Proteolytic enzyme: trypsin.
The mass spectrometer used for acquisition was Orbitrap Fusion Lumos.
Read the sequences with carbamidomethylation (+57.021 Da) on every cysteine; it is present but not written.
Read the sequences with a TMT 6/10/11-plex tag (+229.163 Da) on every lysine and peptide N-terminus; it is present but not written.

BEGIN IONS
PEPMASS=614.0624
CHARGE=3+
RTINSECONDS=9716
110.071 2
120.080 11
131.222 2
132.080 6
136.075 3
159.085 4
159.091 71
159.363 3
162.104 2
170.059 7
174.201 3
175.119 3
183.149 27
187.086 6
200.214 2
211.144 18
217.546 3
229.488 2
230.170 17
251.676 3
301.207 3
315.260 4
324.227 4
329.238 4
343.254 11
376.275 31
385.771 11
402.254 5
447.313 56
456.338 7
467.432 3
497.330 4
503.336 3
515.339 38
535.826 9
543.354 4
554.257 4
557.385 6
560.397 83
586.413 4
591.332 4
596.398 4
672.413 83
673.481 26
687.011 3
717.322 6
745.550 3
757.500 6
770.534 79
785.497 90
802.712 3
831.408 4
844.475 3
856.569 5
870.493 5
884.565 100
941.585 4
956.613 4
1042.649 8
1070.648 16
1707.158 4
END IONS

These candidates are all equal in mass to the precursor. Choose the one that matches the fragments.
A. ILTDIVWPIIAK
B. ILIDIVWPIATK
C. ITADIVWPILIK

A = ILTDIVWPIIAK.

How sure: 99%
Fragment matches: 159.09 is immonium W | 183.15 is int. PI-28 | 211.14 is int. PI | 230.17 is cleaved tag | 315.26 is a1 | 324.23 is int. PII | 343.25 is b1 | 376.28 is y1 | 385.77 is y5^2+ | 447.31 is y2 | 456.34 is b2 | 557.39 is b3 | 560.40 is y3 | 672.41 is b4 | 673.48 is y4 | 757.50 is a5 | 770.53 is y5 | 785.50 is b5 | 856.57 is a6 | 884.57 is b6 | 956.61 is y6 | 1042.65 is a7 | 1070.65 is b7